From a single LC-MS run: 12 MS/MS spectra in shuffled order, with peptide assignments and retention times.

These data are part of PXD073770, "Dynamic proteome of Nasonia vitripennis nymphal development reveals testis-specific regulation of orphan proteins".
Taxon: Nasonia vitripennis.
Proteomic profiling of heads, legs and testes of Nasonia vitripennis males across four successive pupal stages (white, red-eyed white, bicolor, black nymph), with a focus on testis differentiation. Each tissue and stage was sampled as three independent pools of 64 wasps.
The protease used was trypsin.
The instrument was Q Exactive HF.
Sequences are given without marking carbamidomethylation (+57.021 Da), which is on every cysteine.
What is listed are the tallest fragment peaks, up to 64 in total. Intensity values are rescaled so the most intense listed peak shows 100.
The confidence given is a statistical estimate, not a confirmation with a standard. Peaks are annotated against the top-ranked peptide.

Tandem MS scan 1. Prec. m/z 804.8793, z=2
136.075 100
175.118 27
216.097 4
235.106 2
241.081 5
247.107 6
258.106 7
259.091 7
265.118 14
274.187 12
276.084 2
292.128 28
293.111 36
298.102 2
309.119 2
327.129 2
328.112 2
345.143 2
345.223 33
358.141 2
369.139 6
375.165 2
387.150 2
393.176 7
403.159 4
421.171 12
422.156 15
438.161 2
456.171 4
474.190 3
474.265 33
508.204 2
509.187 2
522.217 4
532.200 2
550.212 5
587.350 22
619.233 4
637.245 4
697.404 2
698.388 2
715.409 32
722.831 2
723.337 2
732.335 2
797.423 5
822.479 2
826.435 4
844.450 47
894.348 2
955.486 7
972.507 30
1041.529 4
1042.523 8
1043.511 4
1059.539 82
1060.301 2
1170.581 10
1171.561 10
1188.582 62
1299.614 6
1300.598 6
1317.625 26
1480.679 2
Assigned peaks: 175.118 y_1; 274.187 y_2; 345.223 y_3; 474.265 y_4; 587.350 y_5; 715.409 y_6; 844.450 y_7; 972.507 y_8; 1059.539 y_9; 1188.582 y_10; 1317.625 y_11; 1480.679 y_12; 292.128 b_3; 421.171 b_4; 550.212 b_5; 637.245 b_6; 894.348 b_8; 697.404 y_6-H2O; 698.388 y_6-NH3; 826.435 y_7-H2O; 955.486 y_8-NH3; 1041.529 y_9-H2O; 1170.581 y_10-H2O; 1171.561 y_10-NH3; 1299.614 y_11-H2O; 1300.598 y_11-NH3; 732.335 y_12-NH3²⁺; 403.159 b_4-H2O; 532.200 b_5-H2O; 619.233 b_6-H2O; 393.176 a_4; 522.217 a_5; 216.097 SQ internal; 235.106 AY internal; 241.081 EE-H2O internal; 258.106 QE internal; 259.091 EE internal; 265.118 YE-CO internal; 293.111 YE internal; 422.156 YEE internal; 509.187 YEES internal; 136.075 immonium Y
Sequences that fit:
1) GAYEESQEQLEAVR: 0.99
Recorded at 43.5 min

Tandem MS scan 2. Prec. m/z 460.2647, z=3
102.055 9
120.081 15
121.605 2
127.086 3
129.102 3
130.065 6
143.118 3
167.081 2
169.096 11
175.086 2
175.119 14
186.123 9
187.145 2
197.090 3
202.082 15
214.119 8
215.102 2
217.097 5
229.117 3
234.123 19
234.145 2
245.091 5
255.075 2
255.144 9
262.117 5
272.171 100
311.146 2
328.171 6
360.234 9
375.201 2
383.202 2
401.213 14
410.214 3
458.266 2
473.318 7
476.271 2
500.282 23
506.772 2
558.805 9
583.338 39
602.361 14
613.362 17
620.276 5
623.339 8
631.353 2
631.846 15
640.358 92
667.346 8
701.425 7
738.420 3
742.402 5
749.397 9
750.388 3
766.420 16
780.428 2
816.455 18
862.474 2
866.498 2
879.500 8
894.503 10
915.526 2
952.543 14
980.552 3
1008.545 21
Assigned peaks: 175.119 y_1; 272.171 y_2; 401.213 y_3; 500.282 y_4; 613.362 y_5; 742.402 y_6; 952.543 y_8; 583.338 y_10²⁺; 640.358 y_11²⁺; 214.119 b_2; 766.420 b_7; 879.500 b_8; 255.144 y_2-NH3; 383.202 y_3-H2O; 631.353 y_11-H2O²⁺; 631.846 y_11-NH3²⁺; 197.090 b_2-NH3; 410.214 b_4-NH3; 749.397 b_7-NH3; 375.201 b_7-NH3²⁺; 862.474 b_8-NH3; 186.123 a_2; 738.420 a_7; 229.117 VE internal; 328.171 NGR internal; 102.055 immonium E
Sequences that fit:
1) VNGRPLELVEPR: 0.99
Recorded at 41.4 min

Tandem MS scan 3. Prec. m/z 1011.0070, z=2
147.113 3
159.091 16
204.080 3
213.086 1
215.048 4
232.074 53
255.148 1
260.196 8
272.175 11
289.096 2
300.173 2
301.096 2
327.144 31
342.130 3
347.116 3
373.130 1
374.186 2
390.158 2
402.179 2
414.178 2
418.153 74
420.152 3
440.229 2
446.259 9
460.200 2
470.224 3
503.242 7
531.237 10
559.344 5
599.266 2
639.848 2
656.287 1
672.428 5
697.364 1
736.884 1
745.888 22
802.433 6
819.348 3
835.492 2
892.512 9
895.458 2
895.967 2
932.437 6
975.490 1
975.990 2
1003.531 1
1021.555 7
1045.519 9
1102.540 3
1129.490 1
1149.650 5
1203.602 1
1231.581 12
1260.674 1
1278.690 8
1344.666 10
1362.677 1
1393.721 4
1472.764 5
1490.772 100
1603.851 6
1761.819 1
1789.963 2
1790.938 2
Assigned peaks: 147.113 y_1; 260.196 y_2; 446.259 y_4; 559.344 y_5; 672.428 y_6; 835.492 y_7; 892.512 y_8; 1021.555 y_9; 1149.650 y_10; 1278.690 y_11; 639.848 y_11²⁺; 1393.721 y_12; 697.364 y_12²⁺; 1490.772 y_13; 745.888 y_13²⁺; 1603.851 y_14; 802.433 y_14²⁺; 975.490 y_16²⁺; 232.074 b_2; 418.153 b_3; 531.237 b_4; 1129.490 b_9; 1761.819 b_15; 1260.674 y_11-H2O; 1472.764 y_13-H2O; 736.884 y_13-H2O²⁺; 204.080 a_2; 390.158 a_3; 503.242 a_4; 213.086 PD internal; 272.175 WI-CO internal; 300.173 WI internal; 342.130 PDE internal; 347.116 CW internal; 460.200 CWI internal; 470.224 PDEK internal; 599.266 PDEKE internal; 656.287 PDEKEG internal; 159.091 immonium W; 975.990 y_16²⁺ 13C
Sequences that fit:
1) ACWIPDEKEGYLLGEIK: 0.99
Recorded at 75.0 min

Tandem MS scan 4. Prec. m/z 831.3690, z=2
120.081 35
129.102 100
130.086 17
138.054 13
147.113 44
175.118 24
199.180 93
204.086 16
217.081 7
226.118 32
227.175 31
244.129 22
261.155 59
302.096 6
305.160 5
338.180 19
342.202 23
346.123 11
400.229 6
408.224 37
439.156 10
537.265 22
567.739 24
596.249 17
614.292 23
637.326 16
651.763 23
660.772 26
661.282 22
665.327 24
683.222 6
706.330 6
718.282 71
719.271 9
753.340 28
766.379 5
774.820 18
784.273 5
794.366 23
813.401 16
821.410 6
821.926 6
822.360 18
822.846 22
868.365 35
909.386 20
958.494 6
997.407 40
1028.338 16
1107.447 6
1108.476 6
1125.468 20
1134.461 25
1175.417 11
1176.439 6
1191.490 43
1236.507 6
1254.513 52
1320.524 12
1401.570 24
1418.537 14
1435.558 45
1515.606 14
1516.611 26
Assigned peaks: 147.113 y_1; 261.155 y_2; 408.224 y_3; 537.265 y_4; 753.340 y_6; 868.365 y_7; 997.407 y_8; 1134.461 y_9; 567.739 y_9²⁺; 1191.490 y_10; 596.249 y_10²⁺; 1320.524 y_11; 660.772 y_11²⁺; 1435.558 y_12; 718.282 y_12²⁺; 774.820 y_13²⁺; 227.175 b_2; 342.202 b_3; 665.327 b_6; 794.366 b_7; 909.386 b_8; 1125.468 b_10; 1254.513 b_11; 1401.570 b_12; 1515.606 b_13; 129.102 y_1-H2O; 130.086 y_1-NH3; 244.129 y_2-NH3; 651.763 y_11-H2O²⁺; 1418.537 y_12-NH3; 1107.447 b_10-H2O; 1236.507 b_11-H2O; 199.180 a_2; 637.326 a_6; 822.360 parent-H2O²⁺; 822.846 parent-NH3²⁺; 217.081 SE internal; 302.096 DEG internal; 346.123 SEE internal; 439.156 DEGH internal; 120.081 immonium F; 1516.611 b_13 13C
Sequences that fit:
1) LIDEGHEDSEEFNK: 0.99
Recorded at 29.6 min

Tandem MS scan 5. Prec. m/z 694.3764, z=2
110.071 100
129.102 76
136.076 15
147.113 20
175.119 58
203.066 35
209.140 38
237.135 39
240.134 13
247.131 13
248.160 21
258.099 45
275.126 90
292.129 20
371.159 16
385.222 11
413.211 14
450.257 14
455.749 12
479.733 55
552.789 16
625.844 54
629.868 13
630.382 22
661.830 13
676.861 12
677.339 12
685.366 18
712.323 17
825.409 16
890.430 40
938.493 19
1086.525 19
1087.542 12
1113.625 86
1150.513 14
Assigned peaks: 147.113 y_1; 248.160 y_2; 450.257 y_4; 1113.625 y_10; 625.844 y_11²⁺; 275.126 b_2; 712.323 b_6; 825.409 b_7; 413.211 b_7²⁺; 938.493 b_8; 129.102 y_1-H2O; 371.159 b_3-H2O; 247.131 a_2; 685.366 parent-H2O²⁺; 209.140 HV-CO internal; 237.135 HV internal; 110.071 immonium H
Sequences that fit:
1) HHNSHVLITTTK: 0.99
Recorded at 13.0 min

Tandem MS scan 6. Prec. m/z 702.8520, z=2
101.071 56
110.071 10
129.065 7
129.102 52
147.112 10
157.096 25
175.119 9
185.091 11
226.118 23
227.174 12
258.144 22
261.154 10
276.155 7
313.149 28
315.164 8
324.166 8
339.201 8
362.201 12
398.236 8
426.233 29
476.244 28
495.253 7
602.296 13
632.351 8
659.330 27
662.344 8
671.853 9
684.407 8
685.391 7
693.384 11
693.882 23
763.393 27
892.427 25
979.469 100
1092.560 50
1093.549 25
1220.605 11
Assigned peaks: 147.112 y_1; 276.155 y_2; 662.344 y_6; 763.393 y_7; 892.427 y_8; 979.469 y_9; 1092.560 y_10; 1220.605 y_11; 659.330 y_12²⁺; 185.091 b_2; 313.149 b_3; 426.233 b_4; 129.102 y_1-H2O; 258.144 y_2-H2O; 602.296 y_11-NH3²⁺; 495.253 b_5-H2O; 157.096 a_2; 398.236 a_4; 226.118 PQ internal; 315.164 GKE internal; 339.201 PQL internal; 101.071 immonium Q
Sequences that fit:
1) SPQLSETSNGKEK: 0.99
Recorded at 11.6 min

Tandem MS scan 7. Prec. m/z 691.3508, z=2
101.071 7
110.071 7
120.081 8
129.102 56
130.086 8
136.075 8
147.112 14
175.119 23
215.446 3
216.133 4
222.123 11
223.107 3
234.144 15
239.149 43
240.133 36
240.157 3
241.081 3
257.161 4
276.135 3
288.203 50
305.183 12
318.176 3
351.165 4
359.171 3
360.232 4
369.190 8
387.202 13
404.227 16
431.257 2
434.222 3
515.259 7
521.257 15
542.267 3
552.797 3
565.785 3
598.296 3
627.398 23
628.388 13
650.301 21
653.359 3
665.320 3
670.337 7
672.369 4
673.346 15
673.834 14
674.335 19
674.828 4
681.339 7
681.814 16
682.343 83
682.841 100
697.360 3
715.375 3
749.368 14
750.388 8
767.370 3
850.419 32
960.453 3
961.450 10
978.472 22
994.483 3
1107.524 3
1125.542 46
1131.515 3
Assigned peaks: 147.112 y_1; 234.144 y_2; 305.183 y_3; 434.222 y_4; 521.257 y_5; 650.301 y_6; 749.368 y_7; 850.419 y_8; 978.472 y_9; 1125.542 y_10; 257.161 b_2; 404.227 b_3; 129.102 y_1-H2O; 130.086 y_1-NH3; 216.133 y_2-H2O; 960.453 y_9-H2O; 961.450 y_9-NH3; 1107.524 y_10-H2O; 239.149 b_2-H2O; 240.133 b_2-NH3; 387.202 b_3-NH3; 515.259 b_4-NH3; 715.375 b_6-NH3; 101.071 a_1; 682.343 parent-H2O²⁺; 682.841 parent-NH3²⁺; 276.135 FQ internal; 120.081 immonium F
Sequences that fit:
1) QKFQTVESEASK: 0.99
Recorded at 18.8 min

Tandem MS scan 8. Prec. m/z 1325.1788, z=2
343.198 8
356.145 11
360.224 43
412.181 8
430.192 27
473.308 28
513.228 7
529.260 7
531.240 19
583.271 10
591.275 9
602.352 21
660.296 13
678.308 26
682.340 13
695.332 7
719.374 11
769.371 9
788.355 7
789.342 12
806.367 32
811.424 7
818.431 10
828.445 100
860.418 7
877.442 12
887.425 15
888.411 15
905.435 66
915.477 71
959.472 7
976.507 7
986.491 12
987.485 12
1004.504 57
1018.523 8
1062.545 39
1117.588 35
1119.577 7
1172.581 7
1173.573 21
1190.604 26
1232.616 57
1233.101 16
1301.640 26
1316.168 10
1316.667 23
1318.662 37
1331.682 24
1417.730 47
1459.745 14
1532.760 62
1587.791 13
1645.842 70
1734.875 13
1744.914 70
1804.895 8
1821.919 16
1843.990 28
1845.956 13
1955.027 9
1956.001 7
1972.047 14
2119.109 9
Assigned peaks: 360.224 y_3; 473.308 y_4; 602.352 y_5; 828.445 y_7; 915.477 y_8; 1062.545 y_9; 1190.604 y_10; 1318.662 y_11; 1417.730 y_12; 1532.760 y_13; 1645.842 y_14; 1744.914 y_15; 1843.990 y_16; 1972.047 y_17; 2119.109 y_18; 430.192 b_4; 531.240 b_5; 678.308 b_6; 806.367 b_7; 905.435 b_8; 1004.504 b_9; 1117.588 b_10; 1232.616 b_11; 1331.682 b_12; 1459.745 b_13; 1587.791 b_14; 1734.875 b_15; 343.198 y_3-NH3; 811.424 y_7-NH3; 1173.573 y_10-NH3; 1301.640 y_11-NH3; 1955.027 y_17-NH3; 412.181 b_4-H2O; 513.228 b_5-H2O; 660.296 b_6-H2O; 788.355 b_7-H2O; 789.342 b_7-NH3; 887.425 b_8-H2O; 888.411 b_8-NH3; 986.491 b_9-H2O; 987.485 b_9-NH3; 877.442 a_8; 976.507 a_9; 1316.168 parent-H2O²⁺; 1316.667 parent-NH3²⁺; 356.145 PEE internal; 583.271 PEEIN internal; 682.340 PEEINV internal
Sequences that fit:
1) ADKDTFQVVLDVQQFSPEEINVK: 0.99
Recorded at 81.8 min

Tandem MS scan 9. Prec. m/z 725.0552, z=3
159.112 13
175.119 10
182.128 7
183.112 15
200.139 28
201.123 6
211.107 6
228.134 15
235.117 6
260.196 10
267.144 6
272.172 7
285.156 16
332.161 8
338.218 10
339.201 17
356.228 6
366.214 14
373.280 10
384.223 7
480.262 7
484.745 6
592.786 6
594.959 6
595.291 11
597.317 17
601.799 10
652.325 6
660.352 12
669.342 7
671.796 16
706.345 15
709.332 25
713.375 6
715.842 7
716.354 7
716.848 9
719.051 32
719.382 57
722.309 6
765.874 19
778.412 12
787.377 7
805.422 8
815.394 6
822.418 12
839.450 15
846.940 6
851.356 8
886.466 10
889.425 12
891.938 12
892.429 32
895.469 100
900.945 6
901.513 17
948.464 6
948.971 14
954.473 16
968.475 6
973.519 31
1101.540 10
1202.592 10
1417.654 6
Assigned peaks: 260.196 y_2; 373.280 y_3; 901.513 y_7; 778.412 y_13²⁺; 846.940 y_14²⁺; 895.469 y_15²⁺; 973.519 y_17²⁺; 228.134 b_2; 285.156 b_3; 384.223 b_4; 719.382 b_7; 900.945 b_16²⁺; 886.466 y_15-H2O²⁺; 211.107 b_2-NH3; 267.144 b_3-H2O; 366.214 b_4-H2O; 891.938 b_16-H2O²⁺; 892.429 b_16-NH3²⁺; 948.971 b_17-NH3²⁺; 200.139 a_2; 356.228 a_4; 719.051 parent-H2O³⁺; 235.117 PH internal
Sequences that fit:
1) QVGVPHTQRPGDHLYDIIK: 0.99
Recorded at 44.5 min

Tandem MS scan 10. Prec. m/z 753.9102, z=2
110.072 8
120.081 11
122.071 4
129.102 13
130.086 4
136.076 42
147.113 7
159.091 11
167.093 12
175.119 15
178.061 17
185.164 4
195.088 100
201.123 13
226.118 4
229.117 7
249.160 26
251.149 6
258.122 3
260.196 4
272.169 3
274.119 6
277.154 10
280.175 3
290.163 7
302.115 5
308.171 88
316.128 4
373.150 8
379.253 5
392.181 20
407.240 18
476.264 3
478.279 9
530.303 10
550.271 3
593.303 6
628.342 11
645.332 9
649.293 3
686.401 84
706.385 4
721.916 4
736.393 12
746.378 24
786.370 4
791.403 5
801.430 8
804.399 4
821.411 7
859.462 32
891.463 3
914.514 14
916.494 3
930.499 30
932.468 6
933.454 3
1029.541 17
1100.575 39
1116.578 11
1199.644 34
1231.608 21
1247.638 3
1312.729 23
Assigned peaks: 175.119 y_1; 476.264 y_4; 686.401 y_6; 801.430 y_7; 914.514 y_8; 1029.541 y_9; 1100.575 y_10; 1199.644 y_11; 1312.729 y_12; 195.088 b_2; 308.171 b_3; 407.240 b_4; 478.279 b_5; 593.303 b_6; 706.385 b_7; 821.411 b_8; 290.163 b_3-H2O; 167.093 a_2; 280.175 a_3; 201.123 DL-CO internal; 229.117 DL internal; 251.149 HL internal; 110.072 immonium H
Sequences that fit:
1) GHLVADLDPLGIMR: 0.99
Further peaks fit a co-eluting peptide: YLDWALTDNAGIR (2+), giving 277.154 b_2; 392.181 b_3; 530.303 y_5; 645.332 y_6; 649.293 b_5; 746.378 y_7; 859.462 y_8; 930.499 y_9; 1116.578 y_10; 1231.608 y_11
Recorded at 77.9 min

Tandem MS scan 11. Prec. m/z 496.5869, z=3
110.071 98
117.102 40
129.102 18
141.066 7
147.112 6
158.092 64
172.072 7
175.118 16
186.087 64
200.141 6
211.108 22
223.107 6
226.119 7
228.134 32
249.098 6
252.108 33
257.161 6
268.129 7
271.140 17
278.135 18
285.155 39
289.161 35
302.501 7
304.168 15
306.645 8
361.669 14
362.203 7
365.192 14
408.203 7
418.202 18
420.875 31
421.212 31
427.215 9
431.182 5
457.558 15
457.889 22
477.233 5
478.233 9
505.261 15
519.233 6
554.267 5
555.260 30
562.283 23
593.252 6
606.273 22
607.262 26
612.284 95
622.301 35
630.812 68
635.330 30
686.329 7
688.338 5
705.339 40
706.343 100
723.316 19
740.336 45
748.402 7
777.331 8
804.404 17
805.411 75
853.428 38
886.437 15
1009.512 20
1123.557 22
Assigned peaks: 175.118 y_1; 289.161 y_2; 418.202 y_3; 555.260 y_4; 278.135 y_4²⁺; 612.284 y_5; 306.645 y_5²⁺; 740.336 y_6; 853.428 y_7; 427.215 y_7²⁺; 1009.512 y_9; 505.261 y_9²⁺; 1123.557 y_10; 562.283 y_10²⁺; 630.812 y_11²⁺; 420.875 y_11³⁺; 228.134 b_2; 365.192 b_3; 635.330 b_6; 748.402 b_7; 158.092 y_1-NH3; 723.316 y_6-NH3; 361.669 y_6-H2O²⁺; 622.301 y_11-NH3²⁺; 686.329 y_12-NH3²⁺; 211.108 b_2-NH3; 519.233 b_5-NH3; 200.141 a_2; 172.072 NG internal; 252.108 HN internal; 271.140 NGV internal; 110.071 immonium H; 421.212 y_11³⁺ 13C
Sequences that fit:
1) VQHNGVLQGHENR: 0.99
Further peaks fit a co-eluting peptide: NAVVEDSQK (2+), giving 147.112 y_1; 186.087 b_2; 285.155 b_3; 362.203 y_3; 477.233 y_4; 606.273 y_5; 705.339 y_6; 804.404 y_7
Recorded at 11.6 min

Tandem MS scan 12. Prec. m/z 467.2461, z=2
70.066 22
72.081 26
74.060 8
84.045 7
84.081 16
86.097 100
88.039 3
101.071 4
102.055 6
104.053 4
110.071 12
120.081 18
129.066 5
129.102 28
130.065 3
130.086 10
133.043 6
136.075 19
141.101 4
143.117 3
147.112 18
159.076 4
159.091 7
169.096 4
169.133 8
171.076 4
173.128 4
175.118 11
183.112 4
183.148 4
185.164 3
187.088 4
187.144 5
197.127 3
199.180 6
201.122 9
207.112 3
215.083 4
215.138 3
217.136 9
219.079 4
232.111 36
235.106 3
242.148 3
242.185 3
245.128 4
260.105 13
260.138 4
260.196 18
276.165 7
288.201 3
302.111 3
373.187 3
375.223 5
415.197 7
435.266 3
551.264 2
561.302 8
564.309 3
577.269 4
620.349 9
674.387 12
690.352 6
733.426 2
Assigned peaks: 147.112 y_1; 260.196 y_2; 375.223 y_3; 561.302 y_4; 674.387 y_5; 260.105 b_2; 373.187 b_3; 129.102 y_1-H2O; 130.086 y_1-NH3; 242.185 y_2-H2O; 133.043 a_1; 232.111 a_2; 302.111 WD internal; 415.197 IWD internal; 72.081 immonium V; 84.081 immonium K-NH3; 86.097 immonium L/I; 88.039 immonium D; 159.091 immonium W
Sequences that fit:
1) CVIWDLK: 0.99
Recorded at 63.2 min